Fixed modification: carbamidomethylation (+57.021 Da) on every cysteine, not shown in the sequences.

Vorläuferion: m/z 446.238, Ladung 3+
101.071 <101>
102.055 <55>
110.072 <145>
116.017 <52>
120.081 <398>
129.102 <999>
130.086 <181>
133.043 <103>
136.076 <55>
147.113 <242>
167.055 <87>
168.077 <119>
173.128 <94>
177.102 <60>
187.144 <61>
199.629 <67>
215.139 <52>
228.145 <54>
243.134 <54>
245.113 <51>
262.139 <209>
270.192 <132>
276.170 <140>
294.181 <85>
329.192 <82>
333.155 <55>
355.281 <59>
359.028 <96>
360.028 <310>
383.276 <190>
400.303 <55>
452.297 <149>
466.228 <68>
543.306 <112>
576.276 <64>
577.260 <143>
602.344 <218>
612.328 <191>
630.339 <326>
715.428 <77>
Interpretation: RILCSIQGFKD (99%)
Mods: only the fixed ones; Calculated mass: 1335.6969 Da; Explained intensity: 42%; Source protein: Ephrin type-A receptor 1 (Epha1, Q60750); Position in protein: 967-977; Organism: Mus musculus; Order taken from the database: R1-I2, I6-Q7, G8-F9, K10-D11
Peak identities:
imm. Q: 101.071
imm. F: 120.081
imm. C(cam): 133.043
y2-NH3: 245.113
y2: 262.139
b2: 270.192
internal QGF: 333.155
a3: 355.281
b3: 383.276
y4: 466.228
b4: 543.306
y5-H2O: 576.276
y5-NH3: 577.260
a5: 602.344
b5-H2O: 612.328
b5: 630.339

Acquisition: Species of origin: Mus musculus. Cleavage enzyme: trypsin. Ion dissociation was performed by HCD.